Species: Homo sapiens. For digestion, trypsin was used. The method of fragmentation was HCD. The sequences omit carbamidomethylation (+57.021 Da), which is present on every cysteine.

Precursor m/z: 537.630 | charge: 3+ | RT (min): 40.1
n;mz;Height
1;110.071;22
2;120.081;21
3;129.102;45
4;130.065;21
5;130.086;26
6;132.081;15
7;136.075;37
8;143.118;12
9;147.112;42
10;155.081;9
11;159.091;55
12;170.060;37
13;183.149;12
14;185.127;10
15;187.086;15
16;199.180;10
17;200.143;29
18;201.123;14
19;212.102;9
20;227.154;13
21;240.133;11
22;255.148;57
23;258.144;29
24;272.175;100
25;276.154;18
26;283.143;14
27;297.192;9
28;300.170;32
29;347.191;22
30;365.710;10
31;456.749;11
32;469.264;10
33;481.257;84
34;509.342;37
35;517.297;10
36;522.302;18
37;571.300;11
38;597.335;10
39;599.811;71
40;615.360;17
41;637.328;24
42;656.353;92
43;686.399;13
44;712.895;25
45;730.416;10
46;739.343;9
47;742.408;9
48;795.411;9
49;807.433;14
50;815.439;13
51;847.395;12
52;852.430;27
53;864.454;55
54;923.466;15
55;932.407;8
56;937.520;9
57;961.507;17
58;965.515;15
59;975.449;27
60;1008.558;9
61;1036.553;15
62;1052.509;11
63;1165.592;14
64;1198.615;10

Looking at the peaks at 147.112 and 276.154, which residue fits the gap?
The observed gap, 129.042, agrees with the residue mass of glutamate (E), 129.043.

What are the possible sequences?
WLIGGGREPQGLAEK (0.90)

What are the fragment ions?
ion	m/z
y1-18	129.102
y1-17	130.086
y1	147.112
imm(W)	159.091
y2-18	258.144
a2	272.175
y2	276.154
b2	300.170
y3	347.191
y5	517.297
y11^2+	571.300
y12^2+	599.811
y13^2+	656.353
y14^2+	712.895
y7	742.408
b8-17	852.430
y12	1198.615

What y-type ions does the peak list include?
y1, y2, y3, y5, y7, y11, y12, y13 and y14.

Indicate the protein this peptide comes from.
WD repeat-containing protein 41 (WDR41, Q9HAD4), residues 4 to 18.